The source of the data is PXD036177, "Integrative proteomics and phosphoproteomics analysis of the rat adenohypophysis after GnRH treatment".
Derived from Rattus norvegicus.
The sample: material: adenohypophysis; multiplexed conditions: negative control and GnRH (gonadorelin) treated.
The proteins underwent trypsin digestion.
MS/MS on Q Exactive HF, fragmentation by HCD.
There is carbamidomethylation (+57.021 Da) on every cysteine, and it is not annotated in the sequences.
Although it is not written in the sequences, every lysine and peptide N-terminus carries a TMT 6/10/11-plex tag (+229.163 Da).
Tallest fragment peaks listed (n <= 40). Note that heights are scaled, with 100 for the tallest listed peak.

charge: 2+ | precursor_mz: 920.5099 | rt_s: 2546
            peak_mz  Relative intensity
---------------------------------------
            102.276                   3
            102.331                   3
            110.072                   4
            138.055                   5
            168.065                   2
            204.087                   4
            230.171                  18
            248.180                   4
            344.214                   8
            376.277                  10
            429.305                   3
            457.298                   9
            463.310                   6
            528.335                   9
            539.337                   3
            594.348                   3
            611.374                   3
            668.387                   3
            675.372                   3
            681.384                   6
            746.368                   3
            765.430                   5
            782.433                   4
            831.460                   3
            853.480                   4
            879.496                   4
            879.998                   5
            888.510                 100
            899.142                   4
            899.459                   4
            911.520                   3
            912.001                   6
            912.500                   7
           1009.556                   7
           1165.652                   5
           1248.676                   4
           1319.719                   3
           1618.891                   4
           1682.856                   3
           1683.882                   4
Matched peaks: precursor-64^2 888.51; tag ion 230.17; y1 376.28; b2 457.30; b3 528.34; b1 344.21; precursor-17^2 13C 912.50; y7 1009.56; y4 681.38; y2 463.31; precursor-17^2 912.00; y9 1165.65; y5 782.43; a2 429.31; y3 594.35; b4-64 611.37; b6 831.46; y11-64 1319.72; b4 675.37
Match: NLAM[+15.9949]GVNLTSMSK
P(correct): 99%
Runners-up: -
Modified residues: oxidation on M4 | Calculated monoisotopic mass: 1839.0000 Da | Bonds covered: 10 of 12 | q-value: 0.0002 | Observed mass: 1839.005 Da | Residues whose order the peaks leave open: G5-V6, N7-L8